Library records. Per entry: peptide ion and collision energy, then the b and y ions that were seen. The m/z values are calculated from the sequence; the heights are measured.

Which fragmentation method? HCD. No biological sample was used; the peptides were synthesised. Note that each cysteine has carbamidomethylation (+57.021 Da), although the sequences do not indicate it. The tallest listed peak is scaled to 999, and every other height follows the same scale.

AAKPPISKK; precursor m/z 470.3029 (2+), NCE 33
143.081 30 [b2]
147.113 100 [y1]
271.176 10 [b3]
275.208 30 [y2]
286.692 20 [y5(2+)]
335.218 90 [y6(2+)]
362.240 50 [y3]
368.229 30 [b4]
399.266 70 [y7(2+)]
475.324 20 [y4]
572.377 200 [y5]
578.366 10 [b6]
665.398 10 [b7]
669.429 999 [y6]
797.524 50 [y7]

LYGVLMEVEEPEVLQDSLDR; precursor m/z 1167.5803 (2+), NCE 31
175.119 140 [y1]
277.155 150 [b2]
290.146 30 [y2]
334.176 350 [b3]
403.230 20 [y3]
433.245 240 [b4]
490.262 260 [y4]
546.329 80 [b5]
586.301 20 [y10(2+)]
605.289 90 [y5]
677.369 50 [b6]
733.348 100 [y6]
806.412 90 [b7]
846.432 180 [y7]
905.480 40 [b8]
945.500 90 [y8]
1034.523 30 [b9]
1074.543 30 [y9]
1163.565 20 [b10]
1171.595 999 [y10]
1300.638 310 [y11]
1429.681 490 [y12]
1528.749 310 [y13]
1657.792 230 [y14]
1788.832 180 [y15]
1901.916 110 [y16]

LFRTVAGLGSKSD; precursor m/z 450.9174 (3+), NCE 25
134.045 110 [y1]
247.116 40 [y5(2+)]
261.160 10 [b2]
303.658 150 [y6(2+)]
309.192 40 [b5(2+)]
332.169 20 [y7(2+)]
344.711 40 [b6(2+)]
349.172 80 [y3]
367.688 30 [y8(2+)]
373.221 60 [b7(2+)]
417.261 20 [b3]
429.763 20 [b8(2+)]
436.204 80 [y4]
493.225 999 [y5]
518.309 50 [b4]
545.796 100 [y11(2+)]
606.309 100 [y6]
609.354 20 [b12(2+)]
617.377 180 [b5]
619.330 180 [y12(2+)]
663.331 260 [y7]
688.414 210 [b6]
734.368 110 [y8]
745.436 739 [b7]
858.520 30 [b8]

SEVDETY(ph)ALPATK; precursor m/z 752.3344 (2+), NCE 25
147.113 80 [y1]
217.082 639 [b2]
248.160 90 [y2]
316.150 180 [b3]
319.198 40 [y3]
416.250 999 [y4]
431.177 100 [b4]
472.728 20 [y8(2+)]
529.334 130 [y5]
537.249 50 [y9(2+)]
560.220 80 [b5]
594.763 50 [y10(2+)]
600.372 120 [y6]
644.297 380 [y11(2+)]
661.268 20 [b6]
843.401 210 [y7]
904.297 20 [b7]
944.449 370 [y8]
975.334 100 [b8]
1073.491 120 [y9]
1088.418 80 [b9]
1188.518 599 [y10]
1287.587 160 [y11]

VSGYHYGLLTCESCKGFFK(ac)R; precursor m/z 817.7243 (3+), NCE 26
536.274 270 [y8(2+)]
544.251 280 [b5]
639.361 90 [y4]
680.810 100 [y10(2+)]
696.383 579 [y5]
707.315 210 [b6]
731.334 240 [y11(2+)]
787.876 270 [y12(2+)]
824.478 90 [y6]
844.418 100 [y13(2+)]
872.929 999 [y14(2+)]
954.461 919 [y15(2+)]
984.508 90 [y7]
990.504 100 [b9]
1022.990 529 [y16(2+)]
1071.540 130 [y8]
1176.549 80 [y19(2+)]

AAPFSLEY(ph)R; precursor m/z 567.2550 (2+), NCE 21
143.081 10 [b2]
418.149 10 [y2]
496.218 999 [y7(2+)]
531.736 20 [y8(2+)]
547.191 20 [y3]
660.275 20 [y4]
747.307 40 [y5]
894.376 20 [y6]
991.428 30 [y7]